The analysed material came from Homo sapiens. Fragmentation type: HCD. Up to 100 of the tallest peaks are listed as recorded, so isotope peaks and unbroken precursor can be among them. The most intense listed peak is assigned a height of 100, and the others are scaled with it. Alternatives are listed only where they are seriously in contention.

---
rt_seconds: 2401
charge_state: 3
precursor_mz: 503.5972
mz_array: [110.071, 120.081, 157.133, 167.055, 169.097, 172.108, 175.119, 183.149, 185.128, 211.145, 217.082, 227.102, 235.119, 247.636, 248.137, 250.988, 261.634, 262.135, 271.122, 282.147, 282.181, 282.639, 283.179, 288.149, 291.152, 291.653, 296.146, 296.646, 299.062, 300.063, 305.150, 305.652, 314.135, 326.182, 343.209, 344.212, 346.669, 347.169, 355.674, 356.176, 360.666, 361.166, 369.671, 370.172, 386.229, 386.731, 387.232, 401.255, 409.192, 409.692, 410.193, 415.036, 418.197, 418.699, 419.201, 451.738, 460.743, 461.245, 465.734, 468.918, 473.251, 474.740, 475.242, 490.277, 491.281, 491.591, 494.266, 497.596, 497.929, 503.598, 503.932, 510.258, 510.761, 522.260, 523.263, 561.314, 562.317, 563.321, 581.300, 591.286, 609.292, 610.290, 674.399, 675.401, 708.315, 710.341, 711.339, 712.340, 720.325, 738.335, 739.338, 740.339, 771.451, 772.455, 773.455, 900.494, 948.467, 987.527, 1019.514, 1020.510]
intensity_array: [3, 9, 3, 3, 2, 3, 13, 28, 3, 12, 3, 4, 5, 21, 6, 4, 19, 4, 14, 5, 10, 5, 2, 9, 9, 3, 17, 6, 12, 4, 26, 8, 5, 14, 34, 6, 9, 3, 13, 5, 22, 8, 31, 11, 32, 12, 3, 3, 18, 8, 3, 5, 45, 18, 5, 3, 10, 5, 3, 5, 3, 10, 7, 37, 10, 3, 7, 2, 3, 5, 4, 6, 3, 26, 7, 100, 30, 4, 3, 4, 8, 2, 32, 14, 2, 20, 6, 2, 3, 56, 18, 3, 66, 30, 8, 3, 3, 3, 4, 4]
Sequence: MRPHSEPLAFPAR (99%)
Modified residues: none
Theoretical neutral mass: 1507.7718 Da
Precursor error: -1.3 ppm
Backbone bonds with an ion: 9 of 12
Source protein: Heat shock protein beta-7 (HSPB7, Q9UBY9)
Residues: 56-68
Residues whose order the peaks leave open: M1-R2, P3-H4, P11-A12
What each peak is: 561.31 [y5] | 771.45 [y7] | 738.34 [b6] | 418.20 [b7(2+)] | 490.28 [y4] | 343.21 [y3] | 674.40 [y6] | 386.23 [y7(2+)] | 369.67 [b6(2+)] | 562.32 [y5 13C] | 772.46 [y7 13C] | 183.15 [PL-28 internal] | 522.26 [b4] | 305.15 [b5(2+)] | 360.67 [b6-18(2+)] | 710.34 [a6] | 261.63 [b4(2+)] | 409.19 [b7-18(2+)] | 739.34 [b6 13C] | 418.70 [b7(2+) 13C] | 296.15 [b5-18(2+)] | 675.40 [y6 13C] | 326.18 [y3-17] | 271.12 [b2-17] | 175.12 [y1] | 211.15 [PL internal] | 386.73 [y7(2+) 13C] | 370.17 [b6(2+) 13C] | 474.74 [b8(2+)] | 491.28 [y4 13C] | 282.18 [PLA internal] | 288.15 [b2] | 120.08 [imm. F] | 361.17 [b6-18(2+) 13C] | 773.46 [y7 13C2] | 609.29 [b5] | 305.65 [b5(2+) 13C] | 409.69 [b7-18(2+) 13C] | 523.26 [b4 13C] | 475.24 [b8(2+) 13C] | 494.27 [y9(2+)] | 711.34 [a6 13C] | 510.26 [b9(2+)] | 296.65 [b5-18(2+) 13C] | 344.21 [y3 13C] | 419.20 [b7(2+) 13C2] | 503.60 [parent(3+)] | 235.12 [PH internal] | 314.14 [SEP internal] | 591.29 [b5-18] | 227.10 [EP internal] | 1019.51 [b9] | 563.32 [y5 13C2] | 503.93 [parent(3+) 13C] | 1020.51 [b9 13C] | 262.14 [b4(2+) 13C] | 510.76 [b9(2+) 13C] | 172.11 [y3(2+)] | 740.34 [b6 13C2] | 987.53 [y9] | 497.93 [parent-18(3+) 13C] | 581.30 [a5] | 720.33 [b6-18] | 185.13 [LA internal] | 387.23 [y7(2+) 13C2] | 473.25 [y4-17] | 948.47 [b8] | 157.13 [LA-28 internal] | 110.07 [imm. H] | 465.73 [b8-18(2+)] | 410.19 [b7-18(2+) 13C2] | 217.08 [SE internal] | 900.49 [y8] | 497.60 [parent-18(3+)] | 169.10 [PA internal] | 712.34 [a6 13C2] | 610.29 [b5 13C]